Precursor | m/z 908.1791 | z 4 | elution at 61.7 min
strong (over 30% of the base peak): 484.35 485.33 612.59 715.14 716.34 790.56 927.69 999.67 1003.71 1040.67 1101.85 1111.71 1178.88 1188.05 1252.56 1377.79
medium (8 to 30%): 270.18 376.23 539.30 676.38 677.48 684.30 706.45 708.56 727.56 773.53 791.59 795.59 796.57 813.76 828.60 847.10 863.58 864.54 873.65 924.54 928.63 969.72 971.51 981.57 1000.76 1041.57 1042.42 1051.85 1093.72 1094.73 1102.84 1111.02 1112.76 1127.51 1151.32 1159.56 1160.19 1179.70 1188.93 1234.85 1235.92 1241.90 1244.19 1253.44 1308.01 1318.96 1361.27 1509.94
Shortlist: {"LRVDKNSWQEGDTYAC[+57.0215]VVMHEALHNHYTQK": 0.99}
Mods: carbamidomethylation on C16 | Elemental formula: C157H237N47O49S2 | Calculated monoisotopic mass: 3628.6940 Da | Matched intensity: 53% | Backbone bonds with an ion: 14 of 29 | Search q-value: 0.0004 | Neutral mass: 3628.687 Da | Order not fixed by the main ion series: L1-D4, N6-W8, E10-D12, T13-Y14, A15-M19, H20-E21, T28-K30
Assignments:
- b_2 or y_4 2+, 270.18
- y_3, 376.23
- b_4, 484.35
- b_4 isotope, 485.33
- y_4, 539.30
- b_5, 612.59
- y_5, 676.38
- b_6-H2O, 708.56
- b_12 2+, 715.14
- y_6, 790.56
- b_7-H2O, 795.59
- b_14 2+, 847.10
- b_15-H2O 2+, 873.65
- y_7, 927.69
- y_7 isotope, 928.63
- y_16 2+, 969.72
- b_8-H2O, 981.57
- b_8, 999.67
- b_8 isotope, 1000.76
- y_8, 1040.67
- y_8 isotope, 1041.57
- y_9-H2O, 1093.72
- y_9-NH3, 1094.73
- y_18 2+, 1101.85
- y_9, 1111.71
- y_9 isotope, 1112.76
- y_21 2+, 1252.56
- y_11, 1377.79
- y_25 2+, 1509.94

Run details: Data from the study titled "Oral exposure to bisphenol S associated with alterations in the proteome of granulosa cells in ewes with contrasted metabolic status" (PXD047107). The sample was obtained from Ovis aries. Experimental condition: strain: Ile-de-France; material: granulosa cells from preovulatory follicles; fraction: gel band 3. Digested with trypsin. Instrument: LTQ Orbitrap Velos. Fragment m/z values are accurate only to about 0.5.